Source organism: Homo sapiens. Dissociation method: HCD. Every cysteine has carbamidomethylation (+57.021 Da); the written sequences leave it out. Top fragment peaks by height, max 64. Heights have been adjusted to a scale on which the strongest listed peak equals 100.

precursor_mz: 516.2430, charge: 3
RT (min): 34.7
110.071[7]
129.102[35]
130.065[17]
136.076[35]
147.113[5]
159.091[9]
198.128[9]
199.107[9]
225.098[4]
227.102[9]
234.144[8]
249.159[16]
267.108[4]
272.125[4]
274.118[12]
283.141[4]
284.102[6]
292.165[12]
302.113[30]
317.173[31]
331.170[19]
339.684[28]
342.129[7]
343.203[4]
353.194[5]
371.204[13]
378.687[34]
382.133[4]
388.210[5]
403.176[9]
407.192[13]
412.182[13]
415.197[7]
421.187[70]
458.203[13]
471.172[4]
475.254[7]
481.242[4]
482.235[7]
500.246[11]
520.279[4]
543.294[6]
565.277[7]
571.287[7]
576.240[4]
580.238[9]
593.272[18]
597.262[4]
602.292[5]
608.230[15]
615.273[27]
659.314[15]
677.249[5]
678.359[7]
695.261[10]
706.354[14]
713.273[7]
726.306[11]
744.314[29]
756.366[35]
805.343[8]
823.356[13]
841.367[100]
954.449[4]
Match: YKDWLPEDEHSK [99%]
Elemental formula: C70H99N17O23 | Calculated monoisotopic mass: 1545.7100 Da | Error: -1.8 ppm | Stretches of unproven order: Y1-K2
Annotated peaks: 147.113 y1 +K | 234.144 y2 +S | 371.204 y3 +H | 500.246 y4 +E | 615.273 y5 +D | 744.314 y6 +E | 841.367 y7 +P | 421.187 y7^2 | 954.449 y8 +L | 292.165 b2 +YK | 407.192 b3 +D | 593.272 b4 +W | 706.354 b5 +L | 129.102 y1-H2O | 353.194 y3-H2O | 482.235 y4-H2O | 597.262 y5-H2O | 726.306 y6-H2O | 823.356 y7-H2O | 412.182 y7-H2O^2 | 576.240 b4-NH3 | 565.277 a4 | 678.359 a5 | 199.107 internal PE-CO | 225.098 internal HS | 227.102 internal PE | 267.108 internal EH | 274.118 internal DW-CO | 302.113 internal DW | 342.129 internal PED | 382.133 internal DEH | 415.197 internal DWL | 471.172 internal PEDE | 543.294 internal KDWL | 608.230 internal PEDEH | 695.261 internal PEDEHS | 110.071 imm H | 136.076 imm Y | 159.091 imm W